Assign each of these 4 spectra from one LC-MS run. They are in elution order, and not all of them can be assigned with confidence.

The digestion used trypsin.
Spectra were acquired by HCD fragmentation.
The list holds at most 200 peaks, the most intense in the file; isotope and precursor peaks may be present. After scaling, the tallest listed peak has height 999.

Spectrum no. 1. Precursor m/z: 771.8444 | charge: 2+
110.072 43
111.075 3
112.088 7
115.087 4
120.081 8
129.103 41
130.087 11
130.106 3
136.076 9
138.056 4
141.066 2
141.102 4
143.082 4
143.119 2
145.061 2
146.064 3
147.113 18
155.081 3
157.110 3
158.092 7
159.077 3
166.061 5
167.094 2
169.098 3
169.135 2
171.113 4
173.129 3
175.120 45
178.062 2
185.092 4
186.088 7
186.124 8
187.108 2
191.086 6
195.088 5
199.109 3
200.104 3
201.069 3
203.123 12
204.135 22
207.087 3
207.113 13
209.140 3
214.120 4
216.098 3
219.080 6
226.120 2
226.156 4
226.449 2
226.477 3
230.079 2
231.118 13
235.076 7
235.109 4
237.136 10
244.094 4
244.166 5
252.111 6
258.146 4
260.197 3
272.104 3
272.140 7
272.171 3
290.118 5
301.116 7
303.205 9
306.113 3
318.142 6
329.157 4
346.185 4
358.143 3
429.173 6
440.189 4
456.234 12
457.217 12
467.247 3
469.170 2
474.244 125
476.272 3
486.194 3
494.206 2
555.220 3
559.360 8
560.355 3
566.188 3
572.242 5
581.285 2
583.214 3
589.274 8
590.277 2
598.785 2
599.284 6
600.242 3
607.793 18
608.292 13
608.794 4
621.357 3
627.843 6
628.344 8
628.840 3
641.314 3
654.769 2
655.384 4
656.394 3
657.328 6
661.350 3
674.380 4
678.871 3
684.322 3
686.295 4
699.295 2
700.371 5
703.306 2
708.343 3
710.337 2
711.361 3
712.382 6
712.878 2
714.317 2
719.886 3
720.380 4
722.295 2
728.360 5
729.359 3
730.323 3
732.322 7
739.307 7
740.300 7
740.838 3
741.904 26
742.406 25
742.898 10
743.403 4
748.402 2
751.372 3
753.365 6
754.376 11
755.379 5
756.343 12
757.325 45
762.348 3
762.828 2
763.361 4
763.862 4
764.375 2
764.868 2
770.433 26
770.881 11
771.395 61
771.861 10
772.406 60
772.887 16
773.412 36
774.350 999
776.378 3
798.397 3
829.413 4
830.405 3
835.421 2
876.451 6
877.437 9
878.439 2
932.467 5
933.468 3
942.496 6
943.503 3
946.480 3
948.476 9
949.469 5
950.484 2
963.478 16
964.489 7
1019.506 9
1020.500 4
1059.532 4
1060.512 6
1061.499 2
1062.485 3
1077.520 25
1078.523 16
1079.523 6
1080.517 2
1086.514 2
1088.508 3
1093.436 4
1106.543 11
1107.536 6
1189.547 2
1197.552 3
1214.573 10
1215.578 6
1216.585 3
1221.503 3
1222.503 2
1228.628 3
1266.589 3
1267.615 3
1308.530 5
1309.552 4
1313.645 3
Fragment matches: y1 +K = 147.113 | y2 +L = 260.197 | y4 +SE = 476.272 | y6 +NA = 661.350 | y7 +D = 776.378 | y8 +T = 877.437 | y9 +A = 948.476 | b2 +MS = 219.080 | b3 +A = 290.118 | y1-H2O = 129.103 | y1-NH3 = 130.087 | b2-H2O = 201.069 | b3-H2O = 272.104 | a2 = 191.086 | parent-H2O²⁺ = 762.828 | y1-H2O+i = 130.106 | y8+i = 878.439
Leading candidate: MSAMSSATDNASELK
Reliability: low, 60%
Runners-up: something else (low, 40%)

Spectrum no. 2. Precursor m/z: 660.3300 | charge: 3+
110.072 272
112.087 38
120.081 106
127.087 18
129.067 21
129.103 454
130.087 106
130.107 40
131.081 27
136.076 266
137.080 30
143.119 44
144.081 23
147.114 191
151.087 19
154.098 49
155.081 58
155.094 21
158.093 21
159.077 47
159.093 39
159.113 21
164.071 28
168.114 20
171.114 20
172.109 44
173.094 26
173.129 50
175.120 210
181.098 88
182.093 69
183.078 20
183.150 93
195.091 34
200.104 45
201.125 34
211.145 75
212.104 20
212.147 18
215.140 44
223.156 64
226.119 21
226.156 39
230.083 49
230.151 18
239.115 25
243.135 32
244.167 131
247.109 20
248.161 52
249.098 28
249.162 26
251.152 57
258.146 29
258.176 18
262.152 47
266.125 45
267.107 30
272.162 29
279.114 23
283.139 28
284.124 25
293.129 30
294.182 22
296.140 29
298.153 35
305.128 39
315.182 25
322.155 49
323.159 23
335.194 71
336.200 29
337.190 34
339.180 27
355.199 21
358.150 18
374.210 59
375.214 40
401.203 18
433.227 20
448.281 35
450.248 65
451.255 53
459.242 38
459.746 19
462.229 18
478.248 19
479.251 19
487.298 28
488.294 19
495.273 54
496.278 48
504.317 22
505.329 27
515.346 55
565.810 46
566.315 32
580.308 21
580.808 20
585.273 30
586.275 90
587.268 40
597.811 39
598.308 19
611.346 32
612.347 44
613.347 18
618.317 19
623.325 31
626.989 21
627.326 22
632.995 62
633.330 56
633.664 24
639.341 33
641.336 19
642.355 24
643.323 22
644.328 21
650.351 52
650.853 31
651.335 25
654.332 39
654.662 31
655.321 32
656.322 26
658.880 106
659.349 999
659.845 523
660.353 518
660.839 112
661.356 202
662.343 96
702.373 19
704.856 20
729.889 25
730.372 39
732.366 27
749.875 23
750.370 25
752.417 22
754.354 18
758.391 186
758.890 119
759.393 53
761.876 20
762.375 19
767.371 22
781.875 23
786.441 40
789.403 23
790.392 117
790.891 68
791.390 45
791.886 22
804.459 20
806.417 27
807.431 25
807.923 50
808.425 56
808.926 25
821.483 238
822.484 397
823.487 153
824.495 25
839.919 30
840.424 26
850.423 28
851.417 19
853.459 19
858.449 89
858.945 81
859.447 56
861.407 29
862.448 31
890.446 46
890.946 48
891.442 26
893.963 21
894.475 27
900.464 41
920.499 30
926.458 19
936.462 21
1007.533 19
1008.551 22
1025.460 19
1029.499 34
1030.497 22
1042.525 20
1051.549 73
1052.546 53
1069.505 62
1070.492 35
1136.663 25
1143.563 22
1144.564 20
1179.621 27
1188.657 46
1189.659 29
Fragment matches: y1 +R = 175.120 | y2 +M[+15.9949] = 322.155 | y7 = 850.423 | y10²⁺ +TSR = 597.811 | y11²⁺ +D = 655.321 | y12²⁺ +V = 704.856 | y13²⁺ +N = 761.876 | y14²⁺ +G = 790.392 | y15²⁺ +V = 839.919 | y16²⁺ +T = 890.446 | b2 +QA = 200.104 | y1-NH3 = 158.093 | y2-NH3 = 305.128 | y10-CH4SO²⁺ = 565.810 | y11-CH4SO²⁺ = 623.325 | y14-CH4SO²⁺ = 758.391 | y14-NH3²⁺ = 781.875 | y15-CH4SO²⁺ = 807.923 | y16-CH4SO²⁺ = 858.449 | b2-H2O = 182.093 | b2-NH3 = 183.078 | b3-H2O = 283.139 | b3-NH3 = 284.124 | b8-H2O = 767.371 | a2 = 172.109 | parent-H2O³⁺ = 654.332 | imm(R-NH3) = 112.087 | imm(F) = 120.081 | y2+i = 323.159 | y10-CH4SO²⁺+i = 566.315 | y10²⁺+i = 598.308 | parent-H2O³⁺+i = 654.662 | y14-CH4SO²⁺+i = 758.890 | y14-CH4SO²⁺+2i = 759.393 | y13²⁺+i = 762.375 | y14²⁺+i = 790.891 | y14²⁺+2i = 791.390 | y14²⁺+3i = 791.886 | y15-CH4SO²⁺+i = 808.425 | y15-CH4SO²⁺+2i = 808.926 | y15²⁺+i = 840.424 | y16-CH4SO²⁺+i = 858.945 | y16-CH4SO²⁺+2i = 859.447 | y16²⁺+i = 890.946 | y16²⁺+2i = 891.442
Leading candidate: QATVGNVDTSRPGIFNM[+15.9949]R
Reliability: high, 90%
Modifications: oxidation on M17
Theoretical neutral mass: 1977.9691 Da
Mass error: -0.4 ppm

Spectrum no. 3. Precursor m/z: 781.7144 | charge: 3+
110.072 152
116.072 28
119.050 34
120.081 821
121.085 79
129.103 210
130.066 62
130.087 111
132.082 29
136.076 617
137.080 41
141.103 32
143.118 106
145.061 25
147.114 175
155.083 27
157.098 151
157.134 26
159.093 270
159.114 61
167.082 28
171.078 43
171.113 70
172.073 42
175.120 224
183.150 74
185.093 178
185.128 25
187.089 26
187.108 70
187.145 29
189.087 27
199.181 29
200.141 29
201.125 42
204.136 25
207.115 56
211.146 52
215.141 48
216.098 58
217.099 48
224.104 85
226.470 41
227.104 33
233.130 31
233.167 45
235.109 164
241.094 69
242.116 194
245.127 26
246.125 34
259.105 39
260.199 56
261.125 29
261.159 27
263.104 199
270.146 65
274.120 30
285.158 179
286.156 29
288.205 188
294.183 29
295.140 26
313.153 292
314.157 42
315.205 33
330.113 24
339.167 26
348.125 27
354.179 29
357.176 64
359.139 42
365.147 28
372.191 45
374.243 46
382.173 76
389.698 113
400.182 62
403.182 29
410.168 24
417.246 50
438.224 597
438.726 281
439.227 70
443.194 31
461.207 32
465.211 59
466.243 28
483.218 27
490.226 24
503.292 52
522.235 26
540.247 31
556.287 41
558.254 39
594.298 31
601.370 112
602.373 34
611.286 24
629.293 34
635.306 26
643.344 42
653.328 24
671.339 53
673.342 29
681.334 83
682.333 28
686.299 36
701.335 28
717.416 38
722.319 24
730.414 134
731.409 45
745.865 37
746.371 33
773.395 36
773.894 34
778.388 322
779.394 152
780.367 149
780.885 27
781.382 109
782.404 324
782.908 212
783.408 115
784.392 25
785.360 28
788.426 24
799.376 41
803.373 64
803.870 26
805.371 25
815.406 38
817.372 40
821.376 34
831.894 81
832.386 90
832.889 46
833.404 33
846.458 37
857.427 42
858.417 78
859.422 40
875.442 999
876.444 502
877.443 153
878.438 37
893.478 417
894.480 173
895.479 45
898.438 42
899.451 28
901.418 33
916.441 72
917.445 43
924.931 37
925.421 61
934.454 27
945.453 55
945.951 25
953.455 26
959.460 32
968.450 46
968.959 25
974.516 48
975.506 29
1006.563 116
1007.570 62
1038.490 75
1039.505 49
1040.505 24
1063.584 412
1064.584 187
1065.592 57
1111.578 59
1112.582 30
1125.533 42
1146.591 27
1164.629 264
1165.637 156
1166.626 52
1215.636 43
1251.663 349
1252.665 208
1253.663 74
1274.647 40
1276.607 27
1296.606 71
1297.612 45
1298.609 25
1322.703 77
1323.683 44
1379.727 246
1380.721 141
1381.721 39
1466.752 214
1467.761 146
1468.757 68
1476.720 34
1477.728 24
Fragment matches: y1 +R = 175.120 | y4 +GSF = 466.243 | y5 +Q = 594.298 | y6 +S = 681.334 | y7 +P = 778.388 | y7²⁺ = 389.698 | y8 +P = 875.442 | y8²⁺ = 438.224 | y10 +SY = 1125.533 | y12 +GN = 1296.606 | b2 +VS = 187.108 | b8 = 821.376 | b9 +L = 934.454 | y8-H2O = 857.427 | y8-NH3 = 858.417 | y11-H2O²⁺ = 611.286 | b3-H2O = 270.146 | b4-H2O = 357.176 | b9-H2O = 916.441 | a2 = 159.114 | int GNS-H2O = 241.094 | int GNS = 259.105 | int IGN = 285.158 | int PSQ-H2O = 295.140 | int PSQ = 313.153 | int DMT-H2O = 330.113 | int DMT = 348.125 | int NSY = 365.147 | int IGNS = 372.191 | int TSVD = 403.182 | int DMTL = 461.207 | imm(F) = 120.081 | imm(Y) = 136.076 | imm(F)+i = 121.085 | imm(Y)+i = 137.080 | int PSQ+i = 314.157 | y8²⁺+i = 438.726 | y8²⁺+2i = 439.227 | y6+i = 682.333 | y7+i = 779.394 | y8-NH3+i = 859.422 | y8+i = 876.444 | y8+2i = 877.443 | b9-H2O+i = 917.445 | y12+i = 1297.612 | y12+2i = 1298.609
Leading candidate: VSTSVDMTLIGNSYPPSQGSFR
Reliability: high, 90%
Modifications: none
Theoretical neutral mass: 2342.1213 Da
Mass error: +0.0 ppm
Probable co-eluting peptide: FDFSWGDSEYHQETLENLK, 3+, precursor 782.35. Ions: y1 = 147.114 | y2 = 260.199 | b2 = 263.104 | y3 = 374.243 | y6 = 717.416 | y7 = 846.458 | y8 = 974.516 | y9 = 1111.578 | y10 = 1274.647

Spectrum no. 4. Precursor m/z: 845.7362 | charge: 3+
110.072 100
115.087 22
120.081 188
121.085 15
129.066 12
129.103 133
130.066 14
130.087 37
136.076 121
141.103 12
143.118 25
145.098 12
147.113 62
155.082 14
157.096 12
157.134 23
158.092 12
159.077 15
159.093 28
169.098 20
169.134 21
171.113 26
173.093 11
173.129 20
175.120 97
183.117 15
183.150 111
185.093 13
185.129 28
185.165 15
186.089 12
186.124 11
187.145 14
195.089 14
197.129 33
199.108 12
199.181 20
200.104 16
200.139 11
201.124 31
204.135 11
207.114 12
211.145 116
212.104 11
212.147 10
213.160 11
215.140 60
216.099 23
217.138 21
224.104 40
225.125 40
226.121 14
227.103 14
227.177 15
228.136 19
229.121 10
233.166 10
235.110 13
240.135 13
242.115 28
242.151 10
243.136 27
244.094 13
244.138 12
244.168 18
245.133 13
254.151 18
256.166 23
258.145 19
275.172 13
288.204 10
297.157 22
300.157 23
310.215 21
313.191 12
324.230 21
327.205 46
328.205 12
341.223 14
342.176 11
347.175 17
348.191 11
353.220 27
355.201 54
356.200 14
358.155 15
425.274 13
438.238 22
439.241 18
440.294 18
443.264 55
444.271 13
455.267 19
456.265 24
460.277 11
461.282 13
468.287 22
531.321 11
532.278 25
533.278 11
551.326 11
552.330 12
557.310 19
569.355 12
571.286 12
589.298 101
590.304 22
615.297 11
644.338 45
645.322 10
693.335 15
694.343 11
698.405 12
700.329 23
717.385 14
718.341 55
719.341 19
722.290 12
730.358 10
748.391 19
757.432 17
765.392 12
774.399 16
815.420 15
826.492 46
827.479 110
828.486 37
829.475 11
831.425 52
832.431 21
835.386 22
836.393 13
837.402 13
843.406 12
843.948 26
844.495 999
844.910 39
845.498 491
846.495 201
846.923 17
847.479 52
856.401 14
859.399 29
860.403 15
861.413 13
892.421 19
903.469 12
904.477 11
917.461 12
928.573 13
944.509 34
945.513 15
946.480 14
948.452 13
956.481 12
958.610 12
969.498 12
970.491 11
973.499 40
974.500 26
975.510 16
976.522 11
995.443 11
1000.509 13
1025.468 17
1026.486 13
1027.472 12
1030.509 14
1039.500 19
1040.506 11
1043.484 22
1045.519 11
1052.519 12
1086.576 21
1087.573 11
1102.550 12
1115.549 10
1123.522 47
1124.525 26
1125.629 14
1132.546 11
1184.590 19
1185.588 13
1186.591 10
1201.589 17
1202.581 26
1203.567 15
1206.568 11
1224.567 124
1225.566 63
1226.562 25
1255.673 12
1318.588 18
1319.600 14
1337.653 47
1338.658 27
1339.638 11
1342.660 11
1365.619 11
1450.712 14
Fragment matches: y1 +K = 147.113 | y2 +Q = 275.172 | y4 +PA = 443.264 | y5 +N = 557.310 | y6 +S = 644.338 | y7 +L = 757.432 | y9 +ES = 973.499 | y10 +L = 1086.576 | b2 +LG = 171.113 | b8 = 859.399 | b10 +PS = 1043.484 | b13 +MSG = 1318.588 | y1-H2O = 129.103 | y1-NH3 = 130.087 | y2-NH3 = 258.145 | y9-NH3 = 956.481 | b10-H2O = 1025.468 | a2 = 143.118 | y4+i = 444.271 | b8+i = 860.403 | b8+2i = 861.413 | y9+i = 974.500 | y9+2i = 975.510 | y9+3i = 976.522 | y10+i = 1087.573 | b13+i = 1319.600
Leading candidate: LGNALM[+15.9949]QDPSMSGMLESLSNPAQK
Reliability: high, 90%
Modifications: oxidation on M6
Theoretical neutral mass: 2534.1815 Da
Mass error: +2.1 ppm